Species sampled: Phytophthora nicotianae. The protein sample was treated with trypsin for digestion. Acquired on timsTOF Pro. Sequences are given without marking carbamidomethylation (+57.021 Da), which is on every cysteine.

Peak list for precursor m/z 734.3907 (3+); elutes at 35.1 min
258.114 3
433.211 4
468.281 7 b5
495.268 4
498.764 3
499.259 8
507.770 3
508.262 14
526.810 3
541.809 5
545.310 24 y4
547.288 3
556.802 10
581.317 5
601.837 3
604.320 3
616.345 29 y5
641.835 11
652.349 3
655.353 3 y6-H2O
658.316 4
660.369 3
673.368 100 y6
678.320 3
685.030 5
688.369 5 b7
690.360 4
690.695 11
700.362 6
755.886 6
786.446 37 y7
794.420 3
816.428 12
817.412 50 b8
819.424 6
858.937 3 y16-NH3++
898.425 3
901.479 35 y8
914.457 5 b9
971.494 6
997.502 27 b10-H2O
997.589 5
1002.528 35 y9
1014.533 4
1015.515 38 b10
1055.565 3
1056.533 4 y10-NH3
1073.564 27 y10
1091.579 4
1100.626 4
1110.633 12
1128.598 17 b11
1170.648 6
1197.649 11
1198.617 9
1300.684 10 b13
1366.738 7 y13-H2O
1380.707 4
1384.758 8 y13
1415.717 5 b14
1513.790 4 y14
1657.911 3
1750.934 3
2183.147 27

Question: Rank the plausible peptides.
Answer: IPSAVGYQ(+0.98)PTLATDLGALQER
Probability correct: 0.98

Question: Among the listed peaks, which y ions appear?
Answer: y4, y5, y6, y7, y8, y9, y10, y13 and y14.